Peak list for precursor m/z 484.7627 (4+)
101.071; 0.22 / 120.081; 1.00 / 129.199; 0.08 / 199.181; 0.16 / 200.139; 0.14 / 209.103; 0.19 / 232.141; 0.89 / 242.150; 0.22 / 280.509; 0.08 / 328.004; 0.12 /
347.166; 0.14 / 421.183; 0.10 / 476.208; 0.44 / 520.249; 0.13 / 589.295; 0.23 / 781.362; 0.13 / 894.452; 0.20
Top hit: AHPDVFNILLQVLEDGR
Confidence: 99%
Modified residues: none; Share of listed intensity explained: 87%; Bonds covered: 9 of 16; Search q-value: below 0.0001; Protein: Negative regulator of genetic competence ClpC/MecB (clpC, P37571); Position in protein: 622-638; Protein's organism: Bacillus subtilis; Observed mass: 1935.022 Da; Order taken from the database: A1-H2, P3-D4, F6-N7, L9-V12, G16-R17
Peak labels:
101.071; 0.22 [Q immonium] / 120.081; 1.00 [F immonium] / 129.199; 0.08 [?] / 199.181; 0.16 [?] / 200.139; 0.14 [?] / 209.103; 0.19 [b_2] / 232.141; 0.89 [y_2] / 242.150; 0.22 [int. LQ] / 280.509; 0.08 [?] / 328.004; 0.12 [?] /
347.166; 0.14 [y_3] / 421.183; 0.10 [b_4] / 476.208; 0.44 [y_4] / 520.249; 0.13 [b_5] / 589.295; 0.23 [y_5] / 781.362; 0.13 [b_7] / 894.452; 0.20 [b_8]

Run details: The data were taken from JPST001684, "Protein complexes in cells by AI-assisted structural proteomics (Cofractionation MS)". The sample was taken from Bacillus subtilis subsp. subtilis str. 168. The sample: strain: 168. The digestion used trypsin. For these measurements the instrument was Q Exactive.